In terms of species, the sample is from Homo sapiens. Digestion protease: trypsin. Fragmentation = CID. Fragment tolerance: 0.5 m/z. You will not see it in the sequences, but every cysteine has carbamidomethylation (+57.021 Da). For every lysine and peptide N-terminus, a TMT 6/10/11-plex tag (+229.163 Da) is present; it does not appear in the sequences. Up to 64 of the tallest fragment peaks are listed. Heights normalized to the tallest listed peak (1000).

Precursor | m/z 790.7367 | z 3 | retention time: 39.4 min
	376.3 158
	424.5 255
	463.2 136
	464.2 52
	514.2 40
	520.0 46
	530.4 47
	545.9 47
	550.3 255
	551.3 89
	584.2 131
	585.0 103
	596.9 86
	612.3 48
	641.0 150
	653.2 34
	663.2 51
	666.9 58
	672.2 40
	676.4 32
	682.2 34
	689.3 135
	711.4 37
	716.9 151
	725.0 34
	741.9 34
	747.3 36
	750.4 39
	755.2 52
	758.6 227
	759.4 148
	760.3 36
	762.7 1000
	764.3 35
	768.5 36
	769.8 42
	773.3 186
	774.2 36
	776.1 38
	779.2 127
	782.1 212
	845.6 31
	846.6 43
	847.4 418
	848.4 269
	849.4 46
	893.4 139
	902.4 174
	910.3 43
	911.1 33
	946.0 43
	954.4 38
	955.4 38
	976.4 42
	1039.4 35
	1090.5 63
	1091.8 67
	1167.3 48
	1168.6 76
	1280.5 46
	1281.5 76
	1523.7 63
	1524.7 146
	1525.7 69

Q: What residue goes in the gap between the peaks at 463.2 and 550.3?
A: Measured gap 87.1 versus residue mass 87.0: a match to serine (S).

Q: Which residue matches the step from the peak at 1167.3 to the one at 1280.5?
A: Taking the difference yields 113.2, in agreement with leucine or isoleucine (L/I), residue mass 113.1.

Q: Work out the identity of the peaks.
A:
376.3 → y1
463.2 → y2
550.3 → y3
750.4 → y5
847.4 → y6
424.5 → y6++
976.4 → y7
1090.5 → y8
545.9 → y8++
666.9 → y10++
653.2 → b3
910.3 → b5
1167.3 → b7
584.2 → b7++
1280.5 → b8
641.0 → b8++
1523.7 → b10
762.7 → b10++
954.4 → b14++
764.3 → b4-H2O
893.4 → b5-NH3
464.2 → y2 13C
551.3 → y3 13C
848.4 → y6 13C

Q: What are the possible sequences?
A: EYMEQQEINEPSLSSK
Certainty: secure, 99%
Lower-ranked matches: none found

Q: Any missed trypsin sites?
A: None were missed.